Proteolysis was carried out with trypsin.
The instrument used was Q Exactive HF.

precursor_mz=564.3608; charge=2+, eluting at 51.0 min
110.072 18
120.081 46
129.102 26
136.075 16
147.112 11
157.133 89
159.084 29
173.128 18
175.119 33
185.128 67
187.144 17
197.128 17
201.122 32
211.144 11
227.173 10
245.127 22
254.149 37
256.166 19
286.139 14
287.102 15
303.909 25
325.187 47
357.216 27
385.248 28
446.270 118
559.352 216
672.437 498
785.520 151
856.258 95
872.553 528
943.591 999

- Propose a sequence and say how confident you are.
  AIASILLAISR
P(correct): 0.99

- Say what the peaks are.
  y1 (175.119), y4 (446.270), y5 (559.352), y6 (672.437), y7 (785.520), y8 (872.553), y9 (943.591), b2 (185.128), b3 (256.166), b4-18 (325.187), a2 (157.133), internal SI-28 (173.128), internal SI (201.122), internal IL (227.173)

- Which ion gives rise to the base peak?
  m/z: 943.591 | Ion: y9 | Description: the last 9 residues (ASILLAISR), charge 1+